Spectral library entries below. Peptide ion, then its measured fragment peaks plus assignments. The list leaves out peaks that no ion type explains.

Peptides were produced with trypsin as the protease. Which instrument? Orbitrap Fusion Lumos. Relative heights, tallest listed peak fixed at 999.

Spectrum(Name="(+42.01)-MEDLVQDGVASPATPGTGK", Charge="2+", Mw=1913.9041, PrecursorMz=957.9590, data=[(204.134,213,"y2+"),(418.127,767,"b3+"),(441.247,173,"y5-H2O+"),(459.256,999,"y5+"),(503.214,174,"a4+"),(531.210,540,"b4+"),(560.303,178,"y6+"),(630.283,217,"b5+"),(728.396,336,"y8+"),(815.421,115,"y9+"),(886.459,156,"y10+"),(1157.576,177,"y13+")])
Est. probability: 0.99

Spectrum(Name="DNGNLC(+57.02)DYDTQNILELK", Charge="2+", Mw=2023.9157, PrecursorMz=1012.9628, data=[(129.101,358,"y1-H2O+"),(130.086,234,"y1-NH3+"),(147.112,548,"y1+"),(212.066,246,"b2-H2O+"),(213.050,279,"b2-NH3+"),(230.076,999,"b2+"),(260.196,790,"y2+"),(269.089,349,"b3-H2O+"),(287.100,426,"b3+"),(371.227,562,"y3-H2O+"),(384.115,478,"b4-NH3+"),(389.238,519,"y3+"),(401.140,445,"b4+"),(497.201,532,"b5-NH3+"),(502.327,826,"y4+"),(729.452,537,"y6+"),(958.554,589,"y8+"),(1351.681,287,"y11+")])
Est. probability: 0.99

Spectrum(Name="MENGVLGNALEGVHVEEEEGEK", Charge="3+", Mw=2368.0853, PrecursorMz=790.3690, data=[(104.053,294,"imm. M"),(110.071,92,"imm. H"),(129.102,183,"y1-H2O+"),(147.112,159,"y1+"),(172.071,281,"internal NG"),(233.095,484,"a2+"),(243.108,250,"internal GNA"),(261.090,453,"b2+"),(271.139,387,"internal NGV"),(285.156,158,"internal LGN"),(301.114,94,"internal ENG"),(333.177,202,"y3+"),(356.194,190,"internal LGNA"),(375.132,93,"b3+"),(432.154,195,"b4+"),(591.262,134,"y5+"),(621.283,84,"y11++"),(720.301,142,"y6+"),(742.344,154,"y13++"),(777.862,120,"y14++"),(849.341,427,"y7+"),(910.931,119,"y17-H2O++"),(948.414,428,"y8+"),(960.469,253,"y18-H2O++"),(1085.472,999,"y9+"),(1184.538,142,"y10+"),(1241.559,631,"y11+"),(1352.592,228,"y12-H2O+"),(1370.606,540,"y12+"),(1483.681,140,"y13+"),(1554.732,83,"y14+"),(1668.770,190,"y15+"),(1708.776,99,"y16-NH3+"),(1725.787,812,"y16+"),(1838.875,746,"y17+")])
Est. probability: 0.99